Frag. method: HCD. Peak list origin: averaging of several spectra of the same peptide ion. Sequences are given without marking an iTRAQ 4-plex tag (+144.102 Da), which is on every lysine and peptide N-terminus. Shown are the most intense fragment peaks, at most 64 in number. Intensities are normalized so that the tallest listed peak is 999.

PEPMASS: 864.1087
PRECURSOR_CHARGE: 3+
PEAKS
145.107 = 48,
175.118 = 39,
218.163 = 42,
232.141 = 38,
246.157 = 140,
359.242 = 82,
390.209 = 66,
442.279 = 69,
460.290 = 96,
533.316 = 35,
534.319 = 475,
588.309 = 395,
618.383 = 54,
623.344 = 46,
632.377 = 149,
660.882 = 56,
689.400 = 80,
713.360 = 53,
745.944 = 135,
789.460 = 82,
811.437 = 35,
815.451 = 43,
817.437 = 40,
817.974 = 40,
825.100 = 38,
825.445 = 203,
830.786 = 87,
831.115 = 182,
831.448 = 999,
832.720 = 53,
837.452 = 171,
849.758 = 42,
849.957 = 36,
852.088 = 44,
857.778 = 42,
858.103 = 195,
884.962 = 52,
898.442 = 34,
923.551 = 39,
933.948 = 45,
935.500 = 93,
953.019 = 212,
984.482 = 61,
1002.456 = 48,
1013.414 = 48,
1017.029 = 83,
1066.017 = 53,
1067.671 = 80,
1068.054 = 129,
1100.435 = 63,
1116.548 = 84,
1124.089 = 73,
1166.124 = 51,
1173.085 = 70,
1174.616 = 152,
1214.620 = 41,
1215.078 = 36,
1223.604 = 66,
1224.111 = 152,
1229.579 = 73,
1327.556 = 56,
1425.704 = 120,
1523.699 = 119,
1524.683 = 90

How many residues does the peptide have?
24 residues in total.

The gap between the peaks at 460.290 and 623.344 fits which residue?
With a residue mass of 163.063, tyrosine (Y) matches the gap of 163.054.

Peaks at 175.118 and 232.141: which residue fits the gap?
Difference 57.023, in line with glycine (G) (residue mass 57.021).

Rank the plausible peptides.
  TLTYTAKPVGGLSGSGGS[+79.9663]PTGTGR (confidence 95%)
  TLTYTAKPVGGLSGS[+79.9663]GGSPTGTGR (confidence 5%)
The site of the modification is ambiguous.

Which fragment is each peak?
  831.45 parent-H3PO4^3
  534.32 b(7)^2
  588.31 y(6)
  953.02 b(18)-H3PO4^2
  858.10 parent-H2O^3
  632.38 b(9)^2
  246.16 b(1)
  745.94 b(12)^2
  1425.70 y(17)-H3PO4
  1523.70 y(17)
  460.29 b(3)
  935.50 y(20)-H3PO4^2
  1524.68 y(17) isotope
  1116.55 y(22)^2
  1017.03 y(21)-H3PO4^2
  359.24 b(2)
  789.46 b(13)^2
  689.40 b(11)^2
  1229.58 y(15)-H3PO4
  1124.09 y(23)-H3PO4^2
  1173.09 y(23)^2
  442.28 b(3)-H2O
  390.21 y(4)
  1100.44 y(12)
  984.48 y(20)^2
  660.88 b(10)^2
  1327.56 y(15)
  1066.02 y(21)^2
  713.36 y(17)-H3PO4^2
  884.96 y(19)-H3PO4^2
  145.11 whole tag
  1002.46 y(12)-H3PO4
  1013.41 y(11)
  623.34 b(4)
  933.95 y(19)^2
  218.16 a(1)
  817.97 b(14)^2
  175.12 y(1)
  232.14 y(2)
  898.44 y(18)^2

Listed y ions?
y1, y2, y4, y6, y11, y12, y15, y17, y18, y19, y20, y21, y22 and y23.

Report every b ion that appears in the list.
b1, b2, b3, b4, b7, b9, b10, b11, b12, b13 and b14.

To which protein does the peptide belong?
Zinc finger and BTB domain-containing protein 4 (Zbtb4, Q5F293), residues 542 to 565.

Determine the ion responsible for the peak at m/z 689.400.
That peak, m/z 689.400, is b(11)^2: the first 11 residues (TLTYTAKPVGG), charge 2+.